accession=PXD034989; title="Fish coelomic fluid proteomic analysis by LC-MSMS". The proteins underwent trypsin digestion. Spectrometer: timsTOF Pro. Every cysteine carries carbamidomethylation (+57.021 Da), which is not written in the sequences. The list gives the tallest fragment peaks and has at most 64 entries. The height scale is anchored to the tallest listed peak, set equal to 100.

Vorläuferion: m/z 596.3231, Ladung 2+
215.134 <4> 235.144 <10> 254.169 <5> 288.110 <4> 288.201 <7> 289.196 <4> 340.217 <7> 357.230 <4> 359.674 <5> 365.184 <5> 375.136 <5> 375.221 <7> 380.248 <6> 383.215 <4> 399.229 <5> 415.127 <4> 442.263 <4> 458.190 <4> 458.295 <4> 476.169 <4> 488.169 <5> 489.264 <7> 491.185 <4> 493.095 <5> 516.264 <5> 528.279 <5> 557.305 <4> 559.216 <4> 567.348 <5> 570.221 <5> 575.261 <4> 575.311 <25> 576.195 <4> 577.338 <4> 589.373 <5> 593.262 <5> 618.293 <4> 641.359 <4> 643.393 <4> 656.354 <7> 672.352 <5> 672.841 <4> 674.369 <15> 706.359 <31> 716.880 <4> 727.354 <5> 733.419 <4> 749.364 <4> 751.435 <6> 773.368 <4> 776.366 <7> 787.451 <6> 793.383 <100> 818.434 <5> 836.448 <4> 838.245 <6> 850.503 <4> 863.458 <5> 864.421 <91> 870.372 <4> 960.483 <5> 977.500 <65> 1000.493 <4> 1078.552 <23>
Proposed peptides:
  ITLASMGETLR (99%)
Modified residues: none | Chemical formula: C50H90N14O17S | Calculated mass: 1190.6329 Da | Matched intensity: 57% | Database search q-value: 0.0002
What each peak is:
215.134 <4>[unknown] 235.144 <10>[unknown] 254.169 <5>[unknown] 288.110 <4>[unknown] 288.201 <7>[y2] 289.196 <4>[unknown] 340.217 <7>[unknown] 357.230 <4>[unknown] 359.674 <5>[unknown] 365.184 <5>[unknown] 375.136 <5>[unknown] 375.221 <7>[unknown] 380.248 <6>[unknown] 383.215 <4>[unknown] 399.229 <5>[unknown] 415.127 <4>[unknown] 442.263 <4>[unknown] 458.190 <4>[unknown] 458.295 <4>[unknown] 476.169 <4>[unknown] 488.169 <5>[unknown] 489.264 <7>[unknown] 491.185 <4>[unknown] 493.095 <5>[unknown] 516.264 <5>[unknown] 528.279 <5>[unknown] 557.305 <4>[y5-18] 559.216 <4>[unknown] 567.348 <5>[unknown] 570.221 <5>[unknown] 575.261 <4>[unknown] 575.311 <25>[y5] 576.195 <4>[unknown] 577.338 <4>[unknown] 589.373 <5>[unknown] 593.262 <5>[unknown] 618.293 <4>[unknown] 641.359 <4>[unknown] 643.393 <4>[unknown] 656.354 <7>[unknown] 672.352 <5>[unknown] 672.841 <4>[unknown] 674.369 <15>[unknown] 706.359 <31>[y6] 716.880 <4>[unknown] 727.354 <5>[unknown] 733.419 <4>[unknown] 749.364 <4>[unknown] 751.435 <6>[unknown] 773.368 <4>[unknown] 776.366 <7>[y7-17] 787.451 <6>[unknown] 793.383 <100>[y7] 818.434 <5>[unknown] 836.448 <4>[unknown] 838.245 <6>[unknown] 850.503 <4>[unknown] 863.458 <5>[unknown] 864.421 <91>[y8] 870.372 <4>[unknown] 960.483 <5>[y9-17] 977.500 <65>[y9] 1000.493 <4>[unknown] 1078.552 <23>[y10]